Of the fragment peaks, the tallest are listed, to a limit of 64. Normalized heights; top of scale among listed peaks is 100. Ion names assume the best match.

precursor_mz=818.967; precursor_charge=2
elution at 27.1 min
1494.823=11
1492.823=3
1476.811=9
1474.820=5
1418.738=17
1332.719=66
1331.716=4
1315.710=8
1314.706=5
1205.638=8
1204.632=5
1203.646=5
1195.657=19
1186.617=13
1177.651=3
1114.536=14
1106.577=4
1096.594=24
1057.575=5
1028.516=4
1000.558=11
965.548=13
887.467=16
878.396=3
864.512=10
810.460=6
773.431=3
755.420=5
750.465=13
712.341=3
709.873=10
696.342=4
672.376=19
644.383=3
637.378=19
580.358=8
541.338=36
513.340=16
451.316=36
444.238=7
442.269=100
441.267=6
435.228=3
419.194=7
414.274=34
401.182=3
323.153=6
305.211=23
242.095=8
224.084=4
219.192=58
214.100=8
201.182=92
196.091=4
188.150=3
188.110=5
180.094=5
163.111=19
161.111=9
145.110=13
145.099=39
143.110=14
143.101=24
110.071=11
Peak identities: 451.32 = y1 +K(itraq8); 580.36 = y2 +E; 637.38 = y3 +G; 750.47 = y4 +L; 864.51 = y5 +N; 965.55 = y6 +T; 1096.59 = y7 +M; 1195.66 = y8 +V; 442.27 = b1 +(itraq8)-H; 541.34 = b2 +V; 672.38 = b3 +M; 773.43 = b4 +T; 887.47 = b5 +N; 444.24 = b5^2; 1000.56 = b6 +L; 1057.58 = b7 +G; 1186.62 = b8 +E; 1177.65 = y8-18; 755.42 = b4-18; 435.23 = b5-18^2; 414.27 = a1; 513.34 = a2; 644.38 = a3; 810.46 = p-17^2; 110.07 = imm H; 305.21 = tag ion
Rank 1: (itraq8)-HVMTNLGEK(itraq8) (99%)
PTMs: an iTRAQ 8-plex tag on the N-terminus and an iTRAQ 8-plex tag on K9
Calculated monoisotopic mass: 1635.9228 Da
Explained intensity: 47%
Bond coverage: 8 of 8
Measured neutral mass: 1635.919 Da
Order taken from the database: none

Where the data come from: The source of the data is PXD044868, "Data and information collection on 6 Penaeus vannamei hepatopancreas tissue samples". Taxonomy: Penaeus vannamei. Sample conditions: material: hepatopancreas; treatment: white spot syndrome virus infection; time: 12 h post infection. The digestion used trypsin. The mass spectrometer was Q Exactive HF.